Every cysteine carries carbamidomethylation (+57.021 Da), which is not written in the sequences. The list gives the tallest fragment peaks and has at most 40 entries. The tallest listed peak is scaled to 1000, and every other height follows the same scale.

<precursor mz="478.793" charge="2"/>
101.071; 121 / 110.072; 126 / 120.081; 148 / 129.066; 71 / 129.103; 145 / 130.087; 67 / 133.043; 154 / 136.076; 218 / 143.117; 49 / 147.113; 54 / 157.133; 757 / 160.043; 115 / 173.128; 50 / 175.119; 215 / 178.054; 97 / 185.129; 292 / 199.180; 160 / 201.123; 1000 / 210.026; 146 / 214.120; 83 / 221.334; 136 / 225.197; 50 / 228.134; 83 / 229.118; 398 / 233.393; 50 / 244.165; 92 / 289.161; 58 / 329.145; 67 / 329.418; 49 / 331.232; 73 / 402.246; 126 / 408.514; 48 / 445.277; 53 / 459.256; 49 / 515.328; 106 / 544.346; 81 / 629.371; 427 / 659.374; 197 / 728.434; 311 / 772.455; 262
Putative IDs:
1. ALLDVNLAK, probability 99%
Chemical formula: C43H77N11O13
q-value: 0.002
Protein match: Dynein axonemal heavy chain 3 (DNAH3, Q8TD57)
Residues: 1632-1640
Protein's organism: Homo sapiens
Ion assignments:
y1: 147.113
y3: 331.232
y4: 445.277
y5: 544.346
y6: 659.374
y7: 772.455
b2: 185.129
y1-H2O: 129.103
y1-NH3: 130.087
y2-NH3: 201.123
a2: 157.133
internal-VN: 214.120
internal-NL: 228.134
internal-LD: 229.118
internal-DVN: 329.145

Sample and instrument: Enzyme: trypsin. Analysis was carried out on Orbitrap Fusion. Where isotope peaks gave a fragment's charge, it was converted to its singly charged m/z.